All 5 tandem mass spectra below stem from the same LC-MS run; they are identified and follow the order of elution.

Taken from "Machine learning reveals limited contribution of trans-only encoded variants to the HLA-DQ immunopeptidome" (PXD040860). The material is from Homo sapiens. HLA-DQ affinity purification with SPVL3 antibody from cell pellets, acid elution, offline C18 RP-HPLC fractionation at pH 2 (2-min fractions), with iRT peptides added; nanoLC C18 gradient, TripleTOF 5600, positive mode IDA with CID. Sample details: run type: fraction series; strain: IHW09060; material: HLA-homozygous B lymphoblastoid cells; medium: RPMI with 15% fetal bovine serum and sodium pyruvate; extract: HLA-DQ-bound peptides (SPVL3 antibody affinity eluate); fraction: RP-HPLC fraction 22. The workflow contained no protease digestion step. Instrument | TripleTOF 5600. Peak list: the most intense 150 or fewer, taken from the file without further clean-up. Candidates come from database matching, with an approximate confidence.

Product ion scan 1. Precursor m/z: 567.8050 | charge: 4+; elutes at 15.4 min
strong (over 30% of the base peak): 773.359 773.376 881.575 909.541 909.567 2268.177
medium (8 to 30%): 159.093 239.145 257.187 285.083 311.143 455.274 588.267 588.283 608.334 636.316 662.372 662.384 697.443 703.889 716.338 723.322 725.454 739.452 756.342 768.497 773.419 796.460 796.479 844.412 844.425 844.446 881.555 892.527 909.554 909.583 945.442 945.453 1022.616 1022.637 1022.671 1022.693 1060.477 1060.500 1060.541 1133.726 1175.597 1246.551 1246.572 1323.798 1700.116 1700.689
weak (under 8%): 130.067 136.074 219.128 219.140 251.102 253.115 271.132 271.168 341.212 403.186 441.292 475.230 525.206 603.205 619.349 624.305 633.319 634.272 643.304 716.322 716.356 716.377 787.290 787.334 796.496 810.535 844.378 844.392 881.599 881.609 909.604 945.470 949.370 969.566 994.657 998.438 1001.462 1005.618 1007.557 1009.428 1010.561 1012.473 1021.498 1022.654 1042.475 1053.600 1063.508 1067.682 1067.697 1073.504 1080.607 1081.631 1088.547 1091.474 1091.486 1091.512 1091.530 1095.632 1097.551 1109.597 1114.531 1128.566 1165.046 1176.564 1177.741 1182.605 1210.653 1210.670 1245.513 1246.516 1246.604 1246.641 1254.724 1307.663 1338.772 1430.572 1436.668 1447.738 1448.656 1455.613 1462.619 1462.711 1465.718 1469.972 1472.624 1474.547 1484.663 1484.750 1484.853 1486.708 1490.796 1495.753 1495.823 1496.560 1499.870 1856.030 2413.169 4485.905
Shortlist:
1) IGGKRVNLAIWDTAGQERFH [90%]
Theoretical neutral mass: 2267.1923 Da; Bond coverage: 9 of 19; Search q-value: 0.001; Protein: Ras-related protein Rab-21 (RAB21, Q9UL25)
Identified fragments:
588.283,y4
716.356,y5
773.376,y6
844.412,y7
945.453,y8
1060.477,y9
1246.551,y10
725.454,b7
909.567,b9
455.274,b9^2
1022.637,b10
1323.798,b12
662.384,b12^2
1495.823,b14
756.342,y6-NH3
1042.475,y9-H2O
892.527,b9-NH3
1005.618,b10-NH3
703.889,b13-H2O^2
697.443,a7
881.575,a9
994.657,a10
441.292,internal GKRV
159.093,immonium W

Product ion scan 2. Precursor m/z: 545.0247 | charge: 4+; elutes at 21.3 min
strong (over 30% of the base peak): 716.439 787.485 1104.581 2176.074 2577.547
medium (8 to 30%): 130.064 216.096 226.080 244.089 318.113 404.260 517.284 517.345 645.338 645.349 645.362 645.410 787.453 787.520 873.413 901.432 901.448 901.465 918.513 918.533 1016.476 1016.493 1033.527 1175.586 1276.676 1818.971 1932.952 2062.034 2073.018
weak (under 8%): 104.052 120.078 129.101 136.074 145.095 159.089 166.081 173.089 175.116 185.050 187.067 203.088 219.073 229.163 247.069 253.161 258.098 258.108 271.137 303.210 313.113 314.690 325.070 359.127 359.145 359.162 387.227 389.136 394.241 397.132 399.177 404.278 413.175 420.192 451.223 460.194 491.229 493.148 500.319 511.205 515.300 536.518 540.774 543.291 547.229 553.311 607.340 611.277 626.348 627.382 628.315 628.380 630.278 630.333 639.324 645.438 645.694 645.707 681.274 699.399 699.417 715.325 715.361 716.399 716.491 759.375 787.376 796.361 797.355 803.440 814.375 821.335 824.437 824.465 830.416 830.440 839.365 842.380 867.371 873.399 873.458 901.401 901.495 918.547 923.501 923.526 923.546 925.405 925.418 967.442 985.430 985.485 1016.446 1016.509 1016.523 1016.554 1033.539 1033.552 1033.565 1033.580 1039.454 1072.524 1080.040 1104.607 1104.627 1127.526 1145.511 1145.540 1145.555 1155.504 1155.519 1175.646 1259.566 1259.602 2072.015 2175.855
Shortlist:
1) NEDLRSWTAADMAAQITKR [99%]
Theoretical neutral mass: 2176.0695 Da; Bond coverage: 16 of 18; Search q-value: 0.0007
Identified fragments:
175.116,y1
303.210,y2
404.260,y3
517.345,y4
645.410,y5
716.439,y6
787.485,y7
394.241,y7^2
918.513,y8
1033.552,y9
517.284,y9^2
1104.581,y10
1175.586,y11
1276.676,y12
1818.971,y16
645.338,y17^3
244.089,b2
359.127,b3
628.315,b5
715.325,b6
901.432,b7
451.223,b7^2
1259.566,b11
630.278,b11^2
387.227,y3-NH3
500.319,y4-NH3
627.382,y5-H2O
628.380,y5-NH3
314.690,y5-NH3^2
699.417,y6-NH3
901.495,y8-NH3
1016.523,y9-NH3
1259.602,y12-NH3
630.333,y12-NH3^2
901.465,y16-NH3^2
226.080,b2-H2O
611.277,b5-NH3
985.430,b8-NH3
1127.526,b10-NH3
216.096,a2
873.413,a7
540.774,precursor-NH3^4
145.095,internal TA-CO
173.089,internal TA
203.088,internal MA
258.108,internal AAD
271.137,internal AAQ
318.113,internal ADM
359.162,internal TAAD
104.052,immonium M
159.089,immonium W

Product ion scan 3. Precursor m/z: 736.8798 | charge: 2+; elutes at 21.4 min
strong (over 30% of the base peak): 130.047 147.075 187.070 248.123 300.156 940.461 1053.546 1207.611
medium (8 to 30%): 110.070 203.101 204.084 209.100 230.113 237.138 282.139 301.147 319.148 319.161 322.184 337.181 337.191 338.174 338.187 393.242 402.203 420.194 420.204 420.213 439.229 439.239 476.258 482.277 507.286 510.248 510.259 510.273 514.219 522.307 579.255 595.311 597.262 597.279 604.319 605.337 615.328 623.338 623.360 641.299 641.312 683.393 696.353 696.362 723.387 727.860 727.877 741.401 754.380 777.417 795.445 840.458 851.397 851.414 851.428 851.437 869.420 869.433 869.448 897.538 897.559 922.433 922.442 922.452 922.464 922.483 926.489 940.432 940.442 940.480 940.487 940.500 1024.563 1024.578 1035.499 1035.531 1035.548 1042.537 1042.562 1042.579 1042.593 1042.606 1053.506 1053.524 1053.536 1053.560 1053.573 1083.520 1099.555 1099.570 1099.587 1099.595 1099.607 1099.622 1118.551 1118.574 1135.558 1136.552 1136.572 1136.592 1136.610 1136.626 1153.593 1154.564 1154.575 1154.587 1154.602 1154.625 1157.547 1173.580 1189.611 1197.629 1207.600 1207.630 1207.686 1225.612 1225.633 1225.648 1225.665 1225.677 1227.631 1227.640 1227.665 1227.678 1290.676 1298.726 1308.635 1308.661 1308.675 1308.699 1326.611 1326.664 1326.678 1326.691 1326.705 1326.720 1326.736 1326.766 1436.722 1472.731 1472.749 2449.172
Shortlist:
1) EGLMTTVHAITATQ [99%]
Theoretical neutral mass: 1471.7341 Da; Bond coverage: 11 of 13; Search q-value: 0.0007; Protein: Glyceraldehyde-3-phosphate dehydrogenase (GAPDH, P04406)
Identified fragments:
147.075,y1
248.123,y2
319.161,y3
420.213,y4
604.319,y6
741.401,y7
840.458,y8
1042.562,y10
1173.580,y11
187.070,b2
300.156,b3
869.448,b8
940.461,b9
1053.536,b10
1154.587,b11
1225.633,b12
1326.678,b13
130.047,y1-NH3
230.113,y2-H2O
301.147,y3-H2O
402.203,y4-H2O
723.387,y7-H2O
1024.563,y10-H2O
282.139,b3-H2O
514.219,b5-H2O
851.414,b8-H2O
922.442,b9-H2O
1035.531,b10-H2O
1136.572,b11-H2O
1207.611,b12-H2O
1308.661,b13-H2O
1197.629,a12
727.877,precursor-H2O^2
1472.749,precursor
322.184,internal HAI
338.187,internal TVH
439.229,internal TTVH
110.070,immonium H

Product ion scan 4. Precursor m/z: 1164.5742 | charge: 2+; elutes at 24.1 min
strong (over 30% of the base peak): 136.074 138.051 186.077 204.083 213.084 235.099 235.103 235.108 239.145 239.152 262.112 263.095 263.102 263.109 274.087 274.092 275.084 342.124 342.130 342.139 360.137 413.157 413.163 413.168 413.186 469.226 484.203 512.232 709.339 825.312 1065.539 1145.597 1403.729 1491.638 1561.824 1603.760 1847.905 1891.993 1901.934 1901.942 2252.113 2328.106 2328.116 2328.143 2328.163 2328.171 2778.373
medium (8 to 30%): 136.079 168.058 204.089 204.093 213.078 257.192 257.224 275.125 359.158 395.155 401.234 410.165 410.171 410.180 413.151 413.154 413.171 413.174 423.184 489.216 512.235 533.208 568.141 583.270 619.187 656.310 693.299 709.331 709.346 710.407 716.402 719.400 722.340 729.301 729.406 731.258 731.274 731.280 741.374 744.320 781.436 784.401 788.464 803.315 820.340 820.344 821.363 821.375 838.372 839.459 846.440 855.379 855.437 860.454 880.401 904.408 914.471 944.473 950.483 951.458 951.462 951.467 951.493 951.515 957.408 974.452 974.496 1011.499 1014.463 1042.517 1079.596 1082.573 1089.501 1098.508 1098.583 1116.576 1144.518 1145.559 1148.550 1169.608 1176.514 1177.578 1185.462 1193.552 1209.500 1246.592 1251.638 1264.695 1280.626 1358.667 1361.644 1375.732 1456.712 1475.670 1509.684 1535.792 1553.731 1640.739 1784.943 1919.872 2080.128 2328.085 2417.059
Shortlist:
1) DFFNGKELNKSINPDEAVAYG [90%]
Theoretical neutral mass: 2327.1070 Da; Bond coverage: 11 of 20; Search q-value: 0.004
Identified fragments:
821.363,y8
263.102,b2
410.171,b3
709.339,b6
838.372,b7
951.493,b8
1065.539,b9
1193.552,b10
1280.626,b11
860.454,b15^2
1919.872,b17
1246.592,y12-NH3
951.467,y18-NH3^2
1098.508,y20-NH3^2
820.344,b7-H2O
1375.732,b12-H2O
1901.934,b17-H2O
235.108,a2
2328.116,precursor
136.074,immonium Y

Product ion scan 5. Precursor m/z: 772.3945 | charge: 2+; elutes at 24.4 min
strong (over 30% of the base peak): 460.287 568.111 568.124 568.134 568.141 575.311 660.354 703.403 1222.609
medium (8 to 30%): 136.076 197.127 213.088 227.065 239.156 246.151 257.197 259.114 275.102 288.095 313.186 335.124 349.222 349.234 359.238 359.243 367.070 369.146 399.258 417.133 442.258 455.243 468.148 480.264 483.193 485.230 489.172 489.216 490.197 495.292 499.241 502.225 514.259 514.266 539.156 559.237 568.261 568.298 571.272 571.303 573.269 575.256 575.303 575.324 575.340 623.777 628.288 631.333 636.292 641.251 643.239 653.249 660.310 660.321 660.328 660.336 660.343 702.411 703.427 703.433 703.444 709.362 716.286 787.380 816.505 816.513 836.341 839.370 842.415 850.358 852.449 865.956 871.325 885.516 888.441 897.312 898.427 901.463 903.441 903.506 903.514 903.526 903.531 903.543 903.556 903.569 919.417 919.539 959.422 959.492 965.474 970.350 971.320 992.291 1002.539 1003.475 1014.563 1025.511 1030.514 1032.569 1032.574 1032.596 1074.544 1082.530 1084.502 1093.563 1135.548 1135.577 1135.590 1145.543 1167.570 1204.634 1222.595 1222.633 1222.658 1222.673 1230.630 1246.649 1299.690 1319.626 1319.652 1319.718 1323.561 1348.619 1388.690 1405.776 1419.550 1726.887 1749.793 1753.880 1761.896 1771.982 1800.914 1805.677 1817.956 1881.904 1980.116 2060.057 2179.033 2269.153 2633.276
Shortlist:
1) (-17.03)-QLPSCESLKDTIAR [99%]
Theoretical neutral mass: 1542.7712 Da; Bond coverage: 11 of 13; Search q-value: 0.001; Protein: Phosphoglycerate mutase 1 (PGAM1, P18669)
Identified fragments:
246.151,y2
359.238,y3
460.287,y4
575.311,y5
703.403,y6
816.505,y7
903.526,y8
1032.569,y9
1135.577,y10
568.298,y10^2
1222.609,y11
1319.652,y12
660.336,y12^2
641.251,b6
485.230,b9^2
1084.502,b10
885.516,y8-H2O
1014.563,y9-H2O
197.127,a2